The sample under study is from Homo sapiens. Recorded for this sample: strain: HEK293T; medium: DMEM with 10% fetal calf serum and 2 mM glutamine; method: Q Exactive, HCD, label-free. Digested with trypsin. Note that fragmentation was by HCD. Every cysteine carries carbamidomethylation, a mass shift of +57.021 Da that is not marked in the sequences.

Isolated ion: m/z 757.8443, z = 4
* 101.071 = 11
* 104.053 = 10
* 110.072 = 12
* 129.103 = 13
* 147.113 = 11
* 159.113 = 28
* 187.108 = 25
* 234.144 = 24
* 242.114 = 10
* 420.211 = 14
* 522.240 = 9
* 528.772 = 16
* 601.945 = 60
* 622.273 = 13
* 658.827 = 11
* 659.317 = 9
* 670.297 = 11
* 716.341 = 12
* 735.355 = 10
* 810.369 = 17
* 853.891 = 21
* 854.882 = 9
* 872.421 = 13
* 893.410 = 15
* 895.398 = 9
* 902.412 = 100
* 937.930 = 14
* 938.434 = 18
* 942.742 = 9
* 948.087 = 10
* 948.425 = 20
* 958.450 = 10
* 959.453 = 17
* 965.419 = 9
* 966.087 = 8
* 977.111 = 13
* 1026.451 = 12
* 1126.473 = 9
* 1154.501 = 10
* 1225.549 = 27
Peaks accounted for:
mz,ion
147.113,y1 +K
234.144,y2 +S
420.211,y4 +GE
622.273,y6 +SN(deam)
735.355,y7 +L
872.421,y8 +H
959.453,y9 +S
659.317,y13^2
716.341,y14^2 +N
810.369,y16^2 +GM
853.891,y17^2 +S
902.412,y18^2 +P
601.945,y18^3
937.930,y19^2 +A
948.087,y27^3
977.111,y28^3 +S
187.108,b2 +VS
670.297,b6
895.398,b8 +PQ
1026.451,b9 +M
1154.501,b10 +Q
1225.549,b11 +A
129.103,y1-18
893.410,y18-18^2
159.113,a2
242.114,internal PSG
101.071,imm Q
104.053,imm M
110.072,imm H
938.434,y19^2 iso1
948.425,y27^3 iso1
Sequence: VSTMNHPQMQAPSGMNGTSLSHLSN(deam)GESK
ID confidence: confident
PTMs: deamidation on N25
Source protein: Trinucleotide repeat-containing gene 6A protein (TNRC6A, Q8NDV7)
Residues: 485-513
Organism: Homo sapiens
Observed mass: 3027.348 Da
Residues whose order the peaks leave open: T3-H6, P7-Q8, G14-M15, G17-L20, S24-N25, G26-E27